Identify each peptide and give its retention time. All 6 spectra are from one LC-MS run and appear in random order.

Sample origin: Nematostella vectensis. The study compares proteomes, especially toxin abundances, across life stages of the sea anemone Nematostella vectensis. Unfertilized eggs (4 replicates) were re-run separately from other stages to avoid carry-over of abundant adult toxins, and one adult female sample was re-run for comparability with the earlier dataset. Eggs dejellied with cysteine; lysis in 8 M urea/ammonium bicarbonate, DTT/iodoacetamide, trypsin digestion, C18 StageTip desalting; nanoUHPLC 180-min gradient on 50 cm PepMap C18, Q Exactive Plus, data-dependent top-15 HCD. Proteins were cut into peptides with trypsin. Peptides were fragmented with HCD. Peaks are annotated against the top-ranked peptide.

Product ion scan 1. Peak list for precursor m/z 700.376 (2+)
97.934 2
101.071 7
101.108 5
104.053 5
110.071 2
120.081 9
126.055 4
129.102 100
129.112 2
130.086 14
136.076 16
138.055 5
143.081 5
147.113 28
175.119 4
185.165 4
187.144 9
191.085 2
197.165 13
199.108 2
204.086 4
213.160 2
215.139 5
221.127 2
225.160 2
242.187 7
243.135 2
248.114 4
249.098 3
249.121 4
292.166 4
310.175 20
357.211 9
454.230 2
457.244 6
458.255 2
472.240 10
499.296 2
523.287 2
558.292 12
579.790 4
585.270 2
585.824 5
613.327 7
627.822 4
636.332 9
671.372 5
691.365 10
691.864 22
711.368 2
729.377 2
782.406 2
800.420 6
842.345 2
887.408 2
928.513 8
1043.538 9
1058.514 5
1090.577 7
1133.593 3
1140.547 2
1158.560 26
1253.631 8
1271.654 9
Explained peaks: [(101.108, "a1"), (120.081, "immonium F"), (129.102, "y1-H2O"), (130.086, "y1-NH3"), (136.076, "immonium Y"), (147.113, "y1"), (187.144, "int IT-CO"), (215.139, "int IT"), (221.127, "int TF-CO"), (225.160, "b2-NH3"), (242.187, "b2"), (243.135, "int EI"), (249.121, "int TF"), (292.166, "y2-H2O"), (310.175, "y2"), (357.211, "b3"), (454.230, "b4-H2O"), (457.244, "y3"), (472.240, "b4"), (558.292, "y4"), (579.790, "y9²⁺"), (627.822, "y10-NH3²⁺"), (636.332, "y10²⁺"), (671.372, "y5"), (691.365, "parent-H2O²⁺"), (691.864, "parent-NH3²⁺"), (711.368, "b6-H2O"), (729.377, "b6"), (782.406, "y6-H2O"), (800.420, "y6"), (928.513, "y7"), (1043.538, "y8"), (1090.577, "b9"), (1140.547, "y9-H2O"), (1158.560, "y9"), (1253.631, "b10"), (1271.654, "y10")]
Match: KIDDKEITFYK
Conf.: 0.99
Retention time: 54.3 min

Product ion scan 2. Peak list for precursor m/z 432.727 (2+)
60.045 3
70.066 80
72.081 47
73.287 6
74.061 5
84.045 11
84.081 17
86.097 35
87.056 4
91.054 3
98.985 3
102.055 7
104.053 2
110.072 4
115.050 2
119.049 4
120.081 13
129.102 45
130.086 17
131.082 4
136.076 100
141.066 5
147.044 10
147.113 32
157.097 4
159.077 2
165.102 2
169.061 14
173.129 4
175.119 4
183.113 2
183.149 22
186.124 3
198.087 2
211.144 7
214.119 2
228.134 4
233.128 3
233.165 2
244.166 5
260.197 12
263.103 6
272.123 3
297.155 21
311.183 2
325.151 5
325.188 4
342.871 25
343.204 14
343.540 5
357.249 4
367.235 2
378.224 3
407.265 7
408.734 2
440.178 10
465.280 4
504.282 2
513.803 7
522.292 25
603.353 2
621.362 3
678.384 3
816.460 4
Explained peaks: [(72.081, "immonium V"), (84.045, "immonium E-H2O"), (84.081, "immonium K-NH3"), (86.097, "immonium L/I"), (102.055, "a1"), (120.081, "immonium F"), (129.102, "y1-H2O"), (130.086, "y1-NH3"), (147.113, "y1"), (159.077, "a2"), (169.061, "b2-H2O"), (214.119, "int GGV"), (260.197, "y2"), (272.123, "int GVD"), (311.183, "y5²⁺"), (325.151, "b4-H2O"), (407.265, "y3"), (440.178, "b5-H2O"), (504.282, "y4-H2O"), (522.292, "y4"), (603.353, "y5-H2O"), (621.362, "y5"), (678.384, "y6")]
Match: EGGVDFLK
Conf.: 0.99
Retention time: 69.9 min

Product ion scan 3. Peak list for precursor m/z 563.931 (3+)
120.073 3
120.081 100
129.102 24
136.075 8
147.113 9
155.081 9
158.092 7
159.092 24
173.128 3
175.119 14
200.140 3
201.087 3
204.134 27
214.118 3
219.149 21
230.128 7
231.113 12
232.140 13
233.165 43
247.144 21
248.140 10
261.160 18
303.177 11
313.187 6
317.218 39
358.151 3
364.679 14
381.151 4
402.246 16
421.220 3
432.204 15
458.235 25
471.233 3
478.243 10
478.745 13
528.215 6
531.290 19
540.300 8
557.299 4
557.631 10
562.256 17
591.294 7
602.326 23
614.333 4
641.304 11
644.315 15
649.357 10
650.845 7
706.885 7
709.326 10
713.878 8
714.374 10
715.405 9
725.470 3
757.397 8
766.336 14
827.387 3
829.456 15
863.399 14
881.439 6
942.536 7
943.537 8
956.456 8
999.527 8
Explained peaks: [(120.081, "immonium F"), (158.092, "y1-NH3"), (159.092, "immonium W"), (175.119, "y1"), (381.151, "b3"), (432.204, "y8²⁺"), (528.215, "b4"), (562.256, "y5"), (641.304, "b5"), (709.326, "y6"), (827.387, "b6"), (863.399, "y8")]
Match: NEHFLWPGFGENSR
Conf.: 0.99
Retention time: 89.8 min

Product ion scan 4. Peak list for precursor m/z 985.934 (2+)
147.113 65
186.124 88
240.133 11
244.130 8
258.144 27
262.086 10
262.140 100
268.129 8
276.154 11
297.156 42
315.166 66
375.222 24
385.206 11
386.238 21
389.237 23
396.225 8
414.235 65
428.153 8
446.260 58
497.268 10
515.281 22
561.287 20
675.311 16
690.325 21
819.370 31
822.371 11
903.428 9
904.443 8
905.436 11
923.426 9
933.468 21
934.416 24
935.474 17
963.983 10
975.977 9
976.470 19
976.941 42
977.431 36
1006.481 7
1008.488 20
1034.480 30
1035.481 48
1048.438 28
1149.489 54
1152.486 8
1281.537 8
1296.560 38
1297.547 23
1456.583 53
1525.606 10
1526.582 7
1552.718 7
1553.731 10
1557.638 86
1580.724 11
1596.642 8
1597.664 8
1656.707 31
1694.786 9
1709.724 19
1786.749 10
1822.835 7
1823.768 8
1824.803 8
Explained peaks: [(147.113, "y1"), (186.124, "b2"), (240.133, "int KE-H2O"), (244.130, "y2-H2O"), (258.144, "int KE"), (262.086, "int TC[+57.0215]"), (262.140, "y2"), (297.156, "b3-H2O"), (315.166, "b3"), (375.222, "y3"), (386.238, "a4"), (396.225, "b4-H2O"), (414.235, "b4"), (446.260, "y4"), (497.268, "b5-H2O"), (515.281, "b5"), (561.287, "y5"), (675.311, "b6"), (690.325, "y6"), (819.370, "y7"), (822.371, "b7"), (923.426, "b8"), (976.941, "parent-H2O²⁺"), (977.431, "parent-NH3²⁺"), (1048.438, "y9"), (1149.489, "y10"), (1152.486, "b10"), (1281.537, "b11"), (1296.560, "y11"), (1456.583, "y12"), (1525.606, "b13"), (1557.638, "y13"), (1596.642, "b14"), (1656.707, "y14"), (1709.724, "b15")]
Match: GKEVTC[+57.0215]FTNDEEDAIDK
Conf.: 0.99
Retention time: 61.3 min

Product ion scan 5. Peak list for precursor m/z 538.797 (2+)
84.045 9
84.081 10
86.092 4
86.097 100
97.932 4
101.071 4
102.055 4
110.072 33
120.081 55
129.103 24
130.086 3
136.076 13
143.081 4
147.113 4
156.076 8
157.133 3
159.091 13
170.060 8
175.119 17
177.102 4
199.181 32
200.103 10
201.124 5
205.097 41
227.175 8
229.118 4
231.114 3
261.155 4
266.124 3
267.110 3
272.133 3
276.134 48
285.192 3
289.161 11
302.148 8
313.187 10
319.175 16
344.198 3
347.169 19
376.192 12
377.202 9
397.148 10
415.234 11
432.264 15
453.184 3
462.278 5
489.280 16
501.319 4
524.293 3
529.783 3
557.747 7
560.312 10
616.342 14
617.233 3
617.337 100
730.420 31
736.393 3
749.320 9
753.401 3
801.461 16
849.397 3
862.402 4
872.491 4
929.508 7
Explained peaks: [(86.097, "immonium L/I"), (120.081, "immonium F"), (143.081, "int AA"), (175.119, "y1"), (177.102, "a2"), (200.103, "int GAA"), (201.124, "int LS"), (205.097, "b2"), (272.133, "y3-NH3"), (276.134, "b3"), (289.161, "y3"), (313.187, "int GAAL"), (319.175, "a4"), (347.169, "b4"), (376.192, "y4"), (489.280, "y5"), (529.783, "parent-H2O²⁺"), (560.312, "y6"), (617.337, "y7"), (730.420, "y8"), (801.461, "y9"), (872.491, "y10"), (929.508, "y11")]
Match: FGAALGALSGGR
Conf.: 0.99
Retention time: 74.2 min

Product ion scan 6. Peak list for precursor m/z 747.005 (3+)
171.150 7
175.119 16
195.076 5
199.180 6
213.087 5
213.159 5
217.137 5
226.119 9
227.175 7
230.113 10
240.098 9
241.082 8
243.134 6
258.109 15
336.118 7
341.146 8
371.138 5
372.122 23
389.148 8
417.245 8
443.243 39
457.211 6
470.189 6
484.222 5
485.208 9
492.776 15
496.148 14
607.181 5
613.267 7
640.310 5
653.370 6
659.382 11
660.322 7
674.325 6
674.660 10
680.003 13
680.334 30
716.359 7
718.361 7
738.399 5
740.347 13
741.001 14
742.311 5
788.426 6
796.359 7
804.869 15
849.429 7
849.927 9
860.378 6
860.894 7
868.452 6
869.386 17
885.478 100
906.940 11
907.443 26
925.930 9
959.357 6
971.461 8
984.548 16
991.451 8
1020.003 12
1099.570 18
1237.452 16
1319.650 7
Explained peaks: [(175.119, "y1"), (230.113, "a2"), (240.098, "b2-H2O"), (241.082, "b2-NH3"), (243.134, "int LE"), (258.109, "b2"), (336.118, "int GYD"), (341.146, "int PEN"), (371.138, "b3-H2O"), (372.122, "b3-NH3"), (389.148, "b3"), (417.245, "y3"), (443.243, "y7²⁺"), (484.222, "b4-H2O"), (485.208, "b4-NH3"), (492.776, "y8²⁺"), (496.148, "int C[+57.0215]GYD"), (613.267, "b5-H2O"), (659.382, "y5"), (740.347, "y12²⁺"), (741.001, "parent-H2O³⁺"), (742.311, "b6-H2O"), (788.426, "y6"), (796.359, "y13-NH3²⁺"), (804.869, "y13²⁺"), (860.378, "y14-H2O²⁺"), (868.452, "y7-NH3"), (869.386, "y14²⁺"), (885.478, "y7"), (925.930, "y15²⁺"), (959.357, "b8-H2O"), (984.548, "y8"), (991.451, "y16²⁺"), (1099.570, "y9"), (1237.452, "b10-H2O"), (1319.650, "y11")]
Match: QEMLEEC[+57.0215]GYDVPENKIER
Conf.: 0.99
Retention time: 71.6 min